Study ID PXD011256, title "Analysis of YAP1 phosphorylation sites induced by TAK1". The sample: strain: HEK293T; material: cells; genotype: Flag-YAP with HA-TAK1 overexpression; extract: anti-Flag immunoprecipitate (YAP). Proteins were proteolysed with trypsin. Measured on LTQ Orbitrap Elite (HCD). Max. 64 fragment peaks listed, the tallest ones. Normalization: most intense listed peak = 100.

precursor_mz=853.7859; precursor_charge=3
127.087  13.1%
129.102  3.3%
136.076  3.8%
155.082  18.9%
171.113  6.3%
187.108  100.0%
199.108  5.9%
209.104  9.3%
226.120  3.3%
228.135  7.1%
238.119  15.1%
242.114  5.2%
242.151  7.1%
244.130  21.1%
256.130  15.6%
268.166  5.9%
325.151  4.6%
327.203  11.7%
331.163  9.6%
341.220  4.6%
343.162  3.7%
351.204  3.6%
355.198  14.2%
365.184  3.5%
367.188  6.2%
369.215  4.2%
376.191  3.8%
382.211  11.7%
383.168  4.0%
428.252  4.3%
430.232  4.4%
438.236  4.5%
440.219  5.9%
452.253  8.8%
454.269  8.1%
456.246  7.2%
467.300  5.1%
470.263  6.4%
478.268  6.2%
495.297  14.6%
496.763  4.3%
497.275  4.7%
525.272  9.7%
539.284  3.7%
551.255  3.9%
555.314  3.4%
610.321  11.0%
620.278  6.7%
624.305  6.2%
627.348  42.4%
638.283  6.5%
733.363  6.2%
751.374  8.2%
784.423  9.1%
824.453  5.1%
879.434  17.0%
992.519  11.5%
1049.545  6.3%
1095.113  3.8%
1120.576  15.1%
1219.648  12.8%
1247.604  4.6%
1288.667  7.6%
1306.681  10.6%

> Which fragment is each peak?
m/z 187.11: y2
m/z 244.13: y3
m/z 331.16: y4
m/z 430.23: y5
m/z 784.42: y9
m/z 209.10: b2
m/z 383.17: b4
m/z 551.26: b6
m/z 751.37: b8
m/z 376.19: b8++
m/z 879.43: b9
m/z 440.22: b9++
m/z 992.52: b10
m/z 496.76: b10++
m/z 1049.55: b11
m/z 525.27: b11++
m/z 1120.58: b12
m/z 1219.65: b13
m/z 610.32: b13++
m/z 1306.68: b14
m/z 226.12: y3-H2O
m/z 620.28: b7-H2O
m/z 733.36: b8-H2O
m/z 367.19: b8-H2O++
m/z 1288.67: b14-H2O
m/z 127.09: int(PG-CO)
m/z 155.08: int(PG)
m/z 171.11: int(LG)
m/z 199.11: int(TP)
m/z 228.14: int(GAV)
m/z 238.12: int(SPA-H2O)
m/z 242.11: int(SPG)
m/z 242.15: int(LQ)
m/z 256.13: int(SPA)
m/z 341.22: int(LGAV)
m/z 343.16: int(SSPA)
m/z 355.20: int(AVSP)
m/z 369.22: int(PASL)
m/z 454.27: int(PTGVV)
m/z 470.26: int(PGTLT)
m/z 497.28: int(PASLQ)

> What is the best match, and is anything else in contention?
AHSSPASLQLGAVSPGTLTPTGVVSGPA
Chance of being right: 99%
Not ruled out: none